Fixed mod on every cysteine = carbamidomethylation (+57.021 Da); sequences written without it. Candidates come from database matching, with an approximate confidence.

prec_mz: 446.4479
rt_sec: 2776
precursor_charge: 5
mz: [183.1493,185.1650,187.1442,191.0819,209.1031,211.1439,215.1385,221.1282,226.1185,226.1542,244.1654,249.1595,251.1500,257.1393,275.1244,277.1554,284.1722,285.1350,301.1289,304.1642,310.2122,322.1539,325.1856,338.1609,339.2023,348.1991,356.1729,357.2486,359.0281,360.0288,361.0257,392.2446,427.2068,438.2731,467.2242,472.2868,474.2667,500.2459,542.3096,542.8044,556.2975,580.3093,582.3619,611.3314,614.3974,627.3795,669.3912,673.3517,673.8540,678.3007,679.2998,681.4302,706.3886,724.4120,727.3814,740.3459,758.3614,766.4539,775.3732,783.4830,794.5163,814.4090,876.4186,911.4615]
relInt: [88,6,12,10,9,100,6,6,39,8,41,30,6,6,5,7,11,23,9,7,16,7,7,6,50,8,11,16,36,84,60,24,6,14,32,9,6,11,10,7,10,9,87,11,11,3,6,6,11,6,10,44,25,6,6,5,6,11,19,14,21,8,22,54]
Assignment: LTPLHHAIFDYHPELIRR
Certainty: 90%
Modifications: none
Elemental formula: C104H158N30O25
Theoretical neutral mass: 2227.2014 Da
Precursor mass error: +0.8 ppm
Bonds covered: 5 of 17
Source protein: Ankyrin repeat protein (LMXM_05_0640, E9AKH0)
Residues: 936-953
Taxon: Leishmania mexicana
Residues the ladder does not order: L1-T2, P3-H5, H6-I8, F9-D10, Y11-H12, P13-R18
Matched peaks:
y6^2: 392.2446
y6: 783.4830
a2: 187.1442
y6-17: 766.4539
y13^3: 556.2975
y8^2: 542.3096
y10^2: 673.3517
b2: 215.1385

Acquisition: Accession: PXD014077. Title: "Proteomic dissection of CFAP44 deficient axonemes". Sample from Leishmania mexicana MHOM/GT/2001/U1103. Sample conditions: strain: MHOM/GT/2001/U1103 Cas9 T7; material: flagellar skeletons (axonemes) of promastigotes; genotype: parental (Cas9 T7); extract: detergent- and salt-insoluble flagellar skeleton fraction. Proteolysis: trypsin. Mass spectrometer Q Exactive, fragmentation HCD.